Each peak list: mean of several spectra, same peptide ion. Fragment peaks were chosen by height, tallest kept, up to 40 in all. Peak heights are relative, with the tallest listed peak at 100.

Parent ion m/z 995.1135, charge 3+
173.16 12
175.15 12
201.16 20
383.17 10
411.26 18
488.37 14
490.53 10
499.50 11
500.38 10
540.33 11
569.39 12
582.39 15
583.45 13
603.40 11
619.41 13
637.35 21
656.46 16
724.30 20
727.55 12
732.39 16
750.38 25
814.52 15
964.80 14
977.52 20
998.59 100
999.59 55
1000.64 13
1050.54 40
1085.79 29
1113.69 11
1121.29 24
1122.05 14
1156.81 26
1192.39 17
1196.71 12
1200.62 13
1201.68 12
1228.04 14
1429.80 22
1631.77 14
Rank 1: EALSQAAAAAGGGPQ[Deamidated]ASDGGDSDPSSASGTHVR (0.99)
Mods: deamidation on Q15 | Formula: C118H187N39O52 | Calculated mass: 2982.3187 Da | Explained intensity: 52% | Cleavages seen: 13 of 32
Interpreted peaks: y_1 = 175.15 | y_3 = 411.26 | y_5 = 569.39 | y_6 = 656.46 | y_7 = 727.55 | y_8 = 814.52 | y_11 = 1113.69 | y_12 = 1200.62 | y_15 = 1429.80 | y_17 = 1631.77 | y_20++ = 964.80 | y_23++ = 1050.54 | b_2 = 201.16 | b_25++ = 1085.79 | b_4-H2O = 383.17 | b_6-H2O = 582.39 | a_2 = 173.16 | y_10 or b_12 = 998.59 | y_12 13C = 1201.68

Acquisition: Derived from Zea mays. MS2 fragmentation method: HCD. The fragment scans are low resolution (about ±0.5 m/z).